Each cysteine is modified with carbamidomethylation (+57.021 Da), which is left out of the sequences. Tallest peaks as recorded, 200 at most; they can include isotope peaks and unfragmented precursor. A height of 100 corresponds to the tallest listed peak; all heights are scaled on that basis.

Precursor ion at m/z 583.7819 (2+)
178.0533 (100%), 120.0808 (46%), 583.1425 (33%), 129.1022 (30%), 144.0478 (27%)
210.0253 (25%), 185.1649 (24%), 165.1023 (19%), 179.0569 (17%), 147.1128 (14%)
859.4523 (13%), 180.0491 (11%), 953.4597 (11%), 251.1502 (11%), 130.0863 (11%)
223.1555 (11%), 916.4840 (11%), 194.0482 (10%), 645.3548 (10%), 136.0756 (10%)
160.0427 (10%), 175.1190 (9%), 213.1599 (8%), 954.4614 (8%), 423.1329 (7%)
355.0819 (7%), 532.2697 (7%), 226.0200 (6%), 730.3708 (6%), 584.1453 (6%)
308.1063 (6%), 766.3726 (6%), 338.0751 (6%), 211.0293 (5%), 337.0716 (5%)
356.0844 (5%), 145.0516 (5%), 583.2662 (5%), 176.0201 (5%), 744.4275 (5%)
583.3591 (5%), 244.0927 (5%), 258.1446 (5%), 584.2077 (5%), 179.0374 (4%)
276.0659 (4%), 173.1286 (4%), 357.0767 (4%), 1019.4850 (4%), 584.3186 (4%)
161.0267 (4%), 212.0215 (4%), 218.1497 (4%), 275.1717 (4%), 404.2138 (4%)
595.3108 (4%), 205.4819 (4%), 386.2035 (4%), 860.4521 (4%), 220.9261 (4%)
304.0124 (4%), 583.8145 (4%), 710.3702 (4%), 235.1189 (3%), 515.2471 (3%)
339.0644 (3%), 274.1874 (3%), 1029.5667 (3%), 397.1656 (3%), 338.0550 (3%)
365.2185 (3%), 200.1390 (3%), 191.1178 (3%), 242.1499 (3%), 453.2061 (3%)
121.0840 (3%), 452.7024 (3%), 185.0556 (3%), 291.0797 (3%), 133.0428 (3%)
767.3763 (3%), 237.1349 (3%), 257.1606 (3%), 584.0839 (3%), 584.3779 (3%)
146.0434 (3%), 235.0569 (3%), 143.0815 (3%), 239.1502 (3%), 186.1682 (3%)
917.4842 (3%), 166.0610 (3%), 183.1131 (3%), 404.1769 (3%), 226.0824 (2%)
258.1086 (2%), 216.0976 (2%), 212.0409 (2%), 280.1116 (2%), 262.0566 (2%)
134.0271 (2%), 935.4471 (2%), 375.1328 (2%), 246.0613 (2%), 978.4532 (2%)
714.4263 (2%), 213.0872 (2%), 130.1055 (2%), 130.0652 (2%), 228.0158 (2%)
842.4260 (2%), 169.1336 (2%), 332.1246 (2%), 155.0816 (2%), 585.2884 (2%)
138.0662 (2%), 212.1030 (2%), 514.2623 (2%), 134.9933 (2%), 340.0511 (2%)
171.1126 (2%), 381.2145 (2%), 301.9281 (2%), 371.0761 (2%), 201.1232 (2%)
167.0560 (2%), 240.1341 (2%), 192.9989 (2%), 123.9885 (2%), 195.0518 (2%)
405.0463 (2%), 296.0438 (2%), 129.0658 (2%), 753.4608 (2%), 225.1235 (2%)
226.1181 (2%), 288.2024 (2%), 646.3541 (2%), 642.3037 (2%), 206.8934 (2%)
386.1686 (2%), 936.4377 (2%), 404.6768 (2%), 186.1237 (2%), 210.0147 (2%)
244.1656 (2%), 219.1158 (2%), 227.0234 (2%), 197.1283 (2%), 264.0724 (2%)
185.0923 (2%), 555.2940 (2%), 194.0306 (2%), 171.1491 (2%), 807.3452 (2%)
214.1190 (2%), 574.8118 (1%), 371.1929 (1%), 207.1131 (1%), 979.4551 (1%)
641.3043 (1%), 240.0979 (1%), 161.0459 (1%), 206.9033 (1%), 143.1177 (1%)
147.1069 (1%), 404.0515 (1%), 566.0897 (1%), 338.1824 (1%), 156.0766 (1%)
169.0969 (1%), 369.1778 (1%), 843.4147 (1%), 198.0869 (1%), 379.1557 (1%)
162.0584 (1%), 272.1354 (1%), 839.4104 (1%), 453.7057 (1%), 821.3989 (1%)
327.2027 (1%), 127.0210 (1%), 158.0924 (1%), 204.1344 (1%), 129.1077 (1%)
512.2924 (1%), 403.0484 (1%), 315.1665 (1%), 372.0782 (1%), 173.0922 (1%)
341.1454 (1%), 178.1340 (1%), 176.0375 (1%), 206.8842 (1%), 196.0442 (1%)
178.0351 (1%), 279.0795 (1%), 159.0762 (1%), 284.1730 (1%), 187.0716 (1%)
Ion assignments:
120.0808  F immonium
121.0840  F immonium M+1
129.1022  y1-H2O
130.0863  y1-NH3
133.0428  C(cam) immonium
147.1128  y1
257.1606  y2-H2O
258.1446  y2-NH3
275.1717  y2
280.1116  a2
308.1063  b2
371.1929  int. LQE
375.1328  int. CDV
386.1686  int. QEQ
386.2035  y3-H2O
404.2138  y3
423.1329  b3
514.2623  y4-H2O
515.2471  y4-NH3
532.2697  y4
645.3548  y5
646.3541  y5 M+1
744.4275  y6
842.4260  y7-NH3
859.4523  y7
860.4521  y7 M+1
1019.4850  y8
Best match: FCDVLQEQK (0.99)
Modifications: only the fixed ones
Mass error: +4.7 ppm
Explained intensity: 21%
Bond coverage: 8 of 8
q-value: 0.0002
Protein: Probable inactive 1-aminocyclopropane-1-carboxylate synthase-like protein 2 (ACCSL, Q4AC99)
Taxon: Homo sapiens

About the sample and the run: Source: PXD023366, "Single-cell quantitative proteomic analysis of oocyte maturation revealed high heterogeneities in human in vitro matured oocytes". Sample source (organism): Homo sapiens. The sample: material: oocyte (single cell); time: metaphase II; treatment: in vitro maturation. Proteins were digested with trypsin. Setup: Q Exactive HF, HCD.